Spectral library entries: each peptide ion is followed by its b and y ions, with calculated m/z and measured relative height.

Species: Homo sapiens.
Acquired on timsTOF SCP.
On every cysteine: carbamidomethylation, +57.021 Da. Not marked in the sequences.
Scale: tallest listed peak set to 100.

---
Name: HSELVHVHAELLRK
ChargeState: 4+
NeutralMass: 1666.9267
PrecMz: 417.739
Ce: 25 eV
mzs: [225.098, 303.214, 352.180, 354.141, 401.714, 416.298, 433.764, 467.225, 470.243, 483.298, 505.762, 529.382, 551.828, 566.293, 570.283, 601.362, 626.825, 657.904, 658.425, 703.352, 729.462, 802.421, 866.521]
intensities: [23, 29, 69, 44, 67, 100, 57, 70, 79, 60, 77, 46, 36, 64, 45, 46, 38, 4, 37, 15, 53, 49, 33]
label: ["b(2)", "y(2)", "b(6)++", "b(3)", "b(7)++", "y(3)", "y(7)++", "b(4)", "b(8)++", "y(8)++", "b(9)++", "y(4)", "y(9)++", "b(5)", "b(10)++", "y(10)++", "b(11)++", "y(11)++", "y(5)", "b(6)", "y(6)", "b(7)", "y(7)"]

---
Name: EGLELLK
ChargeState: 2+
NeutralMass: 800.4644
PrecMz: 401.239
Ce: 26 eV
mzs: [260.197, 300.155, 373.281, 502.324, 615.408, 672.429]
intensities: [34, 53, 100, 92, 31, 52]
label: ["y(2)", "b(3)", "y(3)", "y(4)", "y(5)", "y(6)"]

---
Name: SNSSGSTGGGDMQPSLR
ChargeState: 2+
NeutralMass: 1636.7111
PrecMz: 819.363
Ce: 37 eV
mzs: [376.146, 472.288, 600.346, 621.247, 907.339, 1017.478]
intensities: [62, 83, 100, 60, 73, 40]
label: ["b(4)", "y(4)", "y(5)", "b(7)", "b(11)", "y(10)"]

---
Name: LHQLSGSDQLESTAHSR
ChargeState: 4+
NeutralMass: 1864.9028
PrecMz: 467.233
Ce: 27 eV
mzs: [251.150, 262.151, 329.667, 379.209, 394.188, 399.210, 419.706, 450.730, 470.247, 492.293, 514.760, 571.295, 579.325, 604.799, 636.346, 644.300, 648.315, 658.327, 723.378, 734.357, 787.369, 838.405, 900.453, 966.464, 1028.512]
intensities: [37, 39, 47, 24, 100, 40, 57, 32, 99, 42, 51, 22, 45, 56, 26, 40, 44, 40, 15, 36, 43, 21, 50, 22, 30]
label: ["b(2)", "y(2)", "y(6)++", "b(3)", "y(7)++", "y(3)", "b(8)++", "y(8)++", "y(4)", "b(4)", "y(9)++", "y(5)", "b(5)", "b(11)++", "b(6)", "y(12)++", "b(12)++", "y(6)", "b(7)", "b(14)++", "y(7)", "b(8)", "y(8)", "b(9)", "y(9)"]

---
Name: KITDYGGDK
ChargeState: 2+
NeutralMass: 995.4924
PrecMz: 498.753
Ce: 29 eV
mzs: [262.140, 343.234, 376.183, 458.261, 539.246, 621.324, 654.273, 678.346, 755.321, 850.394, 868.405]
intensities: [56, 63, 54, 69, 100, 61, 38, 44, 100, 42, 81]
label: ["y(2)", "b(3)", "y(4)", "b(4)", "y(5)", "b(5)", "y(6)", "b(6)", "y(7)", "b(8)", "y(8)"]

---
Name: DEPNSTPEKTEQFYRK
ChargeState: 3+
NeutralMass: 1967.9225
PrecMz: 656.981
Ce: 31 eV
mzs: [245.077, 435.727, 456.173, 466.277, 550.298, 613.346, 663.346, 713.870, 741.404, 757.386, 814.407, 862.934]
intensities: [40, 61, 43, 27, 68, 39, 52, 51, 21, 100, 47, 34]
label: ["b(2)", "y(6)++", "b(4)", "y(3)", "y(8)++", "y(4)", "y(10)++", "y(11)++", "y(5)", "y(12)++", "y(13)++", "y(14)++"]

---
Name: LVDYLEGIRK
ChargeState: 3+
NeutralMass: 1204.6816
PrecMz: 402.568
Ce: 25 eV
mzs: [303.214, 328.187, 473.319, 497.272, 546.806, 602.362, 715.446, 878.509, 993.536]
intensities: [57, 52, 88, 66, 99, 100, 81, 48, 57]
label: ["y(2)", "b(3)", "y(4)", "y(8)++", "y(9)++", "y(5)", "y(6)", "y(7)", "y(8)"]

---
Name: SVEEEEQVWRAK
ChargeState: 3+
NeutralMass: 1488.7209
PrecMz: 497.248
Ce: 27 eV
mzs: [316.150, 374.251, 523.275, 560.330, 587.796, 652.318, 659.399, 672.315, 701.852, 787.457, 916.500, 1045.542]
intensities: [54, 43, 54, 100, 49, 95, 56, 42, 54, 22, 43, 46]
label: ["b(3)", "y(3)", "y(8)++", "y(4)", "y(9)++", "y(10)++", "y(5)", "b(11)++", "y(11)++", "y(6)", "y(7)", "y(8)"]

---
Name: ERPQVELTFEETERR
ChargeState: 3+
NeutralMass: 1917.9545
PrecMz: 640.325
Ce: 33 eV
mzs: [281.159, 286.151, 331.220, 345.680, 460.263, 477.256, 511.262, 590.801, 610.331, 690.353, 739.373, 817.413, 819.396, 852.457, 953.505]
intensities: [25, 54, 43, 23, 38, 82, 56, 49, 30, 58, 66, 100, 32, 37, 38]
label: ["y(4)++", "b(2)", "y(2)", "y(5)++", "y(3)", "b(8)++", "b(4)", "y(9)++", "b(5)", "y(5)", "b(6)", "y(13)++", "y(6)", "b(7)", "b(8)"]

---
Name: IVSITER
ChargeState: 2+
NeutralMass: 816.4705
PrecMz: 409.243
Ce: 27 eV
mzs: [300.192, 304.162, 405.209, 518.293, 605.325, 704.394]
intensities: [23, 34, 32, 30, 100, 28]
label: ["b(3)", "y(2)", "y(3)", "y(4)", "y(5)", "y(6)"]

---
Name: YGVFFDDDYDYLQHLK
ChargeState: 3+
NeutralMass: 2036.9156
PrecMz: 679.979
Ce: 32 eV
mzs: [221.092, 260.197, 320.160, 397.256, 401.235, 458.748, 467.229, 525.314, 540.280, 638.398, 655.307, 712.820, 786.354, 801.462, 844.351, 859.888, 909.423, 916.489, 937.933, 959.378, 1079.552, 1237.468, 1424.633]
intensities: [48, 66, 57, 74, 95, 74, 68, 54, 55, 69, 85, 58, 100, 34, 51, 77, 60, 86, 70, 44, 38, 70, 42]
label: ["b(2)", "y(2)", "b(3)", "y(3)", "y(6)++", "y(7)++", "b(4)", "y(4)", "y(8)++", "y(5)", "y(10)++", "y(11)++", "y(12)++", "y(6)", "b(7)", "y(13)++", "y(14)++", "y(7)", "y(15)++", "b(8)", "y(8)", "b(10)", "y(11)"]

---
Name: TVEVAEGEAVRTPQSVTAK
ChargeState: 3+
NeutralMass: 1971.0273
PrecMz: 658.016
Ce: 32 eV
mzs: [201.123, 319.198, 330.166, 429.234, 494.283, 500.271, 505.298, 543.817, 571.296, 579.336, 643.857, 672.367, 730.409, 734.376, 736.889, 772.407, 777.892, 815.378, 821.942, 827.426, 831.457, 877.950, 886.415, 886.463, 913.468, 935.997, 1554.776]
intensities: [16, 22, 31, 23, 13, 22, 5, 12, 22, 17, 21, 23, 16, 11, 26, 45, 20, 11, 77, 21, 11, 12, 13, 100, 10, 20, 7]
label: ["b(2)", "y(3)", "b(3)", "b(4)", "y(9)++", "b(5)", "y(5)", "y(10)++", "b(11)++", "y(11)++", "y(12)++", "y(13)++", "y(7)", "b(14)++", "y(14)++", "y(15)++", "b(15)++", "b(8)", "y(16)++", "b(16)++", "y(8)", "b(17)++", "b(9)", "y(17)++", "b(18)++", "y(18)++", "b(15)"]

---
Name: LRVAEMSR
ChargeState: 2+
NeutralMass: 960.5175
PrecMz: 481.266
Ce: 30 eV
mzs: [270.192, 369.261, 393.191, 440.298, 522.234, 569.341, 593.271, 692.340, 700.381, 787.413]
intensities: [75, 45, 66, 71, 73, 85, 49, 100, 87, 64]
label: ["b(2)", "b(3)", "y(3)", "b(4)", "y(4)", "b(5)", "y(5)", "y(6)", "b(6)", "b(7)"]

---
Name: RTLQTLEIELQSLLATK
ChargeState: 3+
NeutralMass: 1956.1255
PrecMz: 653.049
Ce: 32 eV
mzs: [319.198, 437.274, 478.282, 499.299, 545.366, 558.337, 600.346, 632.398, 713.430, 760.456, 842.473, 873.540, 1002.583, 1084.600, 1115.667]
intensities: [72, 100, 86, 38, 58, 58, 93, 61, 46, 72, 78, 37, 44, 85, 48]
label: ["y(3)", "y(8)++", "b(8)++", "b(4)", "y(5)", "y(10)++", "b(5)", "y(6)", "b(6)", "y(7)", "b(7)", "y(8)", "y(9)", "b(9)", "y(10)"]